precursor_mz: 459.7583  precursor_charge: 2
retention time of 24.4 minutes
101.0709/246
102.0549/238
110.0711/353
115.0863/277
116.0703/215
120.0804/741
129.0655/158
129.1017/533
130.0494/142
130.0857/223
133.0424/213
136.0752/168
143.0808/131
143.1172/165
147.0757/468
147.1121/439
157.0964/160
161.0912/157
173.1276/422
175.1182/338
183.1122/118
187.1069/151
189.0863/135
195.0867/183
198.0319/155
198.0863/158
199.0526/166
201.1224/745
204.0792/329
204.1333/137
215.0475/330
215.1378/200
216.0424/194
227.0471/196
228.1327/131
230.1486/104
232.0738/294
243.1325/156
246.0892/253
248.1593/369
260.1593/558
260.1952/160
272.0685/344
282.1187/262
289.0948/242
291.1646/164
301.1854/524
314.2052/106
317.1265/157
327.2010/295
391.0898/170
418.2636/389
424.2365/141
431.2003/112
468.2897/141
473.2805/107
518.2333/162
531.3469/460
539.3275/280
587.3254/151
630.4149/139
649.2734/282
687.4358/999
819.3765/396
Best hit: AC[Carbamidomethyl]GVIGITK
How sure: 99%
PTMs: carbamidomethylation on C2
Monoisotopic mass: 917.5004 Da
Cleavages seen: 7 of 8
Observed mass: 917.502 Da
Labelled peaks: 687.4358 -> y7 | 201.1224 -> y4-NH3++ | 129.1017 -> y1-H2O | 531.3469 -> y5 | 147.1121 -> y1 | 418.2636 -> y4 | 248.1593 -> y2 | 204.0792 -> a2 | 327.2010 -> internal GVIG | 232.0738 -> b2 | 289.0948 -> b3 | 130.0857 -> y1-NH3 | 133.0424 -> immonium C(cam) | 317.1265 -> internal C[Carbamidomethyl]GV | 424.2365 -> y8++ | 630.4149 -> y6 | 230.1486 -> y2-H2O

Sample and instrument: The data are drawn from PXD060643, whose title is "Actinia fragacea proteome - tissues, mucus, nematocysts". The biological source of the sample is Actinia fragacea. Sample conditions: extract: SDT buffer protein extract, trypsin digest. Digest: trypsin. Spectrometer: Q Exactive HF.